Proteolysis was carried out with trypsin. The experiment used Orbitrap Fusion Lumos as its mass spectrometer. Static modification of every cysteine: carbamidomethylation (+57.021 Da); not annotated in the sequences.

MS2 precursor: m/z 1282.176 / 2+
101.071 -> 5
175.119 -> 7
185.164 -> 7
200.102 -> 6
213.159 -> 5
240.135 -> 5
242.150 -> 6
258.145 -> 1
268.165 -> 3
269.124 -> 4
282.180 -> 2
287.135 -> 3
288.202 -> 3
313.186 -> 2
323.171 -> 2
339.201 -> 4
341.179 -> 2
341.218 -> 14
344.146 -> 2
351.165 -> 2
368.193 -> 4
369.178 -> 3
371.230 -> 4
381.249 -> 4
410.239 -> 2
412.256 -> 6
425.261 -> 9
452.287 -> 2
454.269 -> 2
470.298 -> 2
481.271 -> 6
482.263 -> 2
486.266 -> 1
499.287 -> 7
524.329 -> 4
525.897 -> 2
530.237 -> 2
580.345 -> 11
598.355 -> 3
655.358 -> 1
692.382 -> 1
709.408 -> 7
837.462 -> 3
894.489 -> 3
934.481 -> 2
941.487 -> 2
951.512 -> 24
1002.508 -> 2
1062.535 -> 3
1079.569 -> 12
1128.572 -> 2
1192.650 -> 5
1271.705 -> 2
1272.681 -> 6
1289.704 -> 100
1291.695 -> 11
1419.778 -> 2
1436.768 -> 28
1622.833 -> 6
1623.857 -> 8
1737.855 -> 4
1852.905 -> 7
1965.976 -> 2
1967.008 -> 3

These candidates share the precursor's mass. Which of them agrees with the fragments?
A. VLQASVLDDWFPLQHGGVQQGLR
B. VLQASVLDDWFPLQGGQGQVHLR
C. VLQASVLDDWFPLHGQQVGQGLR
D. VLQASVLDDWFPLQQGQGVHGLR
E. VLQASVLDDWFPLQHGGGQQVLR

Answer B: VLQASVLDDWFPLQGGQGQVHLR.

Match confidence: 99%
What each peak is: Imm-Q 101.071, y1 175.119, a2 185.164, QA internal 200.102, b2 213.159, ASV-H2O internal 240.135, LQ internal 242.150, ASV internal 258.145, QAS-H2O internal 269.124, QAS internal 287.135, y2 288.202, LQA internal 313.186, PLQ internal 339.201, b3 341.218, LDD internal 344.146, ASVL internal 371.230, b4 412.256, y3 425.261, b5-H2O 481.271, b5-NH3 482.263, FPLQ internal 486.266, b5 499.287, y4 524.329, b6-H2O 580.345, b6 598.355, y6-NH3 692.382, y6 709.408, y7 837.462, y8 894.489, y9-NH3 934.481, b9 941.487, y9 951.512, y10-NH3 1062.535, y10 1079.569, y11 1192.650, y12-NH3 1272.681, y12 1289.704, y13 1436.768, y14 1622.833, y16 1852.905, y17 1965.976